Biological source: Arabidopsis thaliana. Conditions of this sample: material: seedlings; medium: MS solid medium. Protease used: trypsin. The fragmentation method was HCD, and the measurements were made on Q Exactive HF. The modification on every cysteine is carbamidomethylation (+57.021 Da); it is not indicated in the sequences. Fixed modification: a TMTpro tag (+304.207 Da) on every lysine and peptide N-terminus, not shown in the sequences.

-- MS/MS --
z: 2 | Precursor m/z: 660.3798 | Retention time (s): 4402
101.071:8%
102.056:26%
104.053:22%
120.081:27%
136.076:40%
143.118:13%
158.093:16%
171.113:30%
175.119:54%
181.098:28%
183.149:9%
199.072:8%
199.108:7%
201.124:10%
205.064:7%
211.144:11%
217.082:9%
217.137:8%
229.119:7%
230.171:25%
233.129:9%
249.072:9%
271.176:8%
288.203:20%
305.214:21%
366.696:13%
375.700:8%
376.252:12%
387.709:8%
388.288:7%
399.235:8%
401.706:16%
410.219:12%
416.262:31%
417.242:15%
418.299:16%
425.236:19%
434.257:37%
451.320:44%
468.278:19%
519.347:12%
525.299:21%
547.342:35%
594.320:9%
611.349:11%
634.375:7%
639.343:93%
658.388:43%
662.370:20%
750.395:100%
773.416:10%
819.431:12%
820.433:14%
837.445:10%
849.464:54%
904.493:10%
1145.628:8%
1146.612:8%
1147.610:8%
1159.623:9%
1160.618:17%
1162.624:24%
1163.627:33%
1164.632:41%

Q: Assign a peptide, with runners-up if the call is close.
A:
  LEDLEAGLR	very high

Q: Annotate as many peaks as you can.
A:
102.056: imm. E
158.093: y1-NH3
175.119: y1
271.176: y2-NH3
288.203: y2
305.214: whole tag
399.235: y4-NH3
416.262: y4
418.299: b1
519.347: a2
547.342: b2
634.375: a3
658.388: y6
662.370: b3
773.416: y7
904.493: b5
1145.628: b8